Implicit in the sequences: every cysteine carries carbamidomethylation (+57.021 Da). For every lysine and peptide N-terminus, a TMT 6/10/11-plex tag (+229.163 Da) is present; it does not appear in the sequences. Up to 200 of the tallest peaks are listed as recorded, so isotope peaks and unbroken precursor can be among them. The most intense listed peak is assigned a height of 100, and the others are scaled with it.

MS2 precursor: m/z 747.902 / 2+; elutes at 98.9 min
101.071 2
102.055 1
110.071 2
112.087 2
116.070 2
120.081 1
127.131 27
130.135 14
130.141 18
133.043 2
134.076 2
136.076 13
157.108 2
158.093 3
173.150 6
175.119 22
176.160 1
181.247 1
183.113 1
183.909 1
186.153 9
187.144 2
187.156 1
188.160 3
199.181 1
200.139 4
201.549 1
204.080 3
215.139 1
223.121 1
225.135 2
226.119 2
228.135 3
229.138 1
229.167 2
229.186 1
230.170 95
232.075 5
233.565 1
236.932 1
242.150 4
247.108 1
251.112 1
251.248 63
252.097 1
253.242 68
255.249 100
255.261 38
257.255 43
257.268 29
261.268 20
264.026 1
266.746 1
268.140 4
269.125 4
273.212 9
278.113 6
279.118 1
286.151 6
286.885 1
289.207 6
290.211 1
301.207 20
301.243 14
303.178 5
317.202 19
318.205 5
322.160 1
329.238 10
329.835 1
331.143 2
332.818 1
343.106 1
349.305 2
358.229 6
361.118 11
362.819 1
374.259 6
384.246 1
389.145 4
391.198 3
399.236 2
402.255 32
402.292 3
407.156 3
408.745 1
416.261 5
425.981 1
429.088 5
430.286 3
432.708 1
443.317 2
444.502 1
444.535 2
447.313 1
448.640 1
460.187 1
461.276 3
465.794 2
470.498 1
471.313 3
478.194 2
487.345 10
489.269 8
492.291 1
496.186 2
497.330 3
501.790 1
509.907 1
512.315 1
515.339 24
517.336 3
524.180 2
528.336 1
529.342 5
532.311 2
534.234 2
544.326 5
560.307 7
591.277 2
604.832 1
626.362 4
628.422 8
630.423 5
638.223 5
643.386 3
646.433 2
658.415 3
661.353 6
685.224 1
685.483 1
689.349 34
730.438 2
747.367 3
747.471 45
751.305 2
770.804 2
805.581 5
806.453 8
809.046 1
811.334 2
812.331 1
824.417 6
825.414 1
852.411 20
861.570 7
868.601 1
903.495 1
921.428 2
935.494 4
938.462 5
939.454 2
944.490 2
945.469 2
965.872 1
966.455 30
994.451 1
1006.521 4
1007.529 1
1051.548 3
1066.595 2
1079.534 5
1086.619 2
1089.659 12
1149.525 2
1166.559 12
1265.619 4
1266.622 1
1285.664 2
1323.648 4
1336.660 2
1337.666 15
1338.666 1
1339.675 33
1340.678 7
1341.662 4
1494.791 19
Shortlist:
1) VCAEYNIIQR 99%
Formula: C62[13C]4H108N17[15N]O19S; Explained intensity: 36%; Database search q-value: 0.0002; Observed mass: 1493.789 Da; Residues the ladder does not order: none
Labelled peaks:
101.071 Imm-Q
102.055 Imm-E
112.087 Imm-R-NH3
127.131 tag reporter
130.135 tag reporter
130.141 tag reporter
133.043 Imm-C(cam)
136.076 Imm-Y
157.108 y1-H2O
158.093 y1-NH3
175.119 y1
230.170 whole tag
286.151 y2-NH3
301.243 a1
303.178 y2
329.238 b1
343.106 internal CAE-H2O
361.118 internal CAE
389.145 internal EYN-H2O
391.198 internal YNI
399.236 y3-NH3
407.156 internal EYN
416.261 y3
461.276 a2
478.194 internal AEYN
489.269 b2
512.315 y4-NH3
524.180 internal CAEY
529.342 y4
532.311 a3
560.307 b3
626.362 y5-NH3
643.386 y5
661.353 a4
689.349 b4
806.453 y6
824.417 a5
825.414 a5 M+1
852.411 b5
935.494 y7
938.462 a6
966.455 b6
1006.521 y8
1007.529 y8 M+1
1051.548 a7
1079.534 b7
1149.525 y9-NH3
1166.559 y9
1494.791 precursor

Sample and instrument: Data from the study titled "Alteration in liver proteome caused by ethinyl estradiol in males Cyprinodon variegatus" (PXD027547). Sample from Cyprinodon variegatus. Sample conditions: run type: fraction series; material: liver; sex: male; TMT mix: 5 ethinyl estradiol 100 ng/L pools and 5 solvent control (DMSO) pools; time: 7 days exposure. Proteins were proteolysed with trypsin. Acquired on LTQ Orbitrap Elite.